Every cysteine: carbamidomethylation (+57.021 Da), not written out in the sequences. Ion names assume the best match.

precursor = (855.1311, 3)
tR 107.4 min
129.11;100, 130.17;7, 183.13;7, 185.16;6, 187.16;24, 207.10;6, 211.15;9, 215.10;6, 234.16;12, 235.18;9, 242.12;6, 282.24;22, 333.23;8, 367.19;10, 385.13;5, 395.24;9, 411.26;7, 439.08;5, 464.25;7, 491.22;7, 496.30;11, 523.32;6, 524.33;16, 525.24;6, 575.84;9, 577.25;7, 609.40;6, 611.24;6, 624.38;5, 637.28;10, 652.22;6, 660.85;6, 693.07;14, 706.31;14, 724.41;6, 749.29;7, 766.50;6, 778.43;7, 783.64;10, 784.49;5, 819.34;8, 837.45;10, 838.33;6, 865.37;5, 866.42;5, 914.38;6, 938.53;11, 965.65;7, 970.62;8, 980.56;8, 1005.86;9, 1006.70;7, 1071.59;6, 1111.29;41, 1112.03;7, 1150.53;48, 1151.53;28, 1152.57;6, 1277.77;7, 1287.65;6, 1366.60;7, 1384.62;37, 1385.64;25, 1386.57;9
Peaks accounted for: 129.11 y(1)-H2O+; 187.16 a(2)+; 215.10 b(2)+; 234.16 y(2)+; 333.23 y(3)+; 491.22 y(5)+; 575.84 y(11)++; 624.38 b(6)+; 693.07 y(13)++; 766.50 y(7)+; 866.42 b(8)+; 938.53 y(9)+; 970.62 y(18)++; 1005.86 y(19)++; 1111.29 y(21)++; 1150.53 y(11)+; 1151.53 y(11)+ 13C; 1287.65 y(12)+; 1366.60 y(13)-H2O+; 1384.62 y(13)+; 1385.64 y(13)+ 13C
Top hit: TLKPLAIELSLPHPDGDQFGTVSK [favoured, 75%]; or TLKPIAIELSLPHPDGDQFGTVSK [outside chance, 25%]
Leucine and isoleucine cannot be told apart here.
Observed mass: 2562.371 Da

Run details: Organism of origin: Solanum lycopersicum. Plastoglobules were isolated from chloroplasts of mature green tomato fruit and chromoplasts of ripe red fruit. Their proteomes were compared to test whether chromoplast plastoglobules act as a carotenoid biosynthesis platform. Two independent biological replicates were analysed per plastid type. Experimental condition: strain: Micro-Tom; material: fruit plastoglobules. The digest was prepared with trypsin. The measurements were made on Orbitrap Exploris 480. The fragment scans are low resolution (about ±0.5 m/z).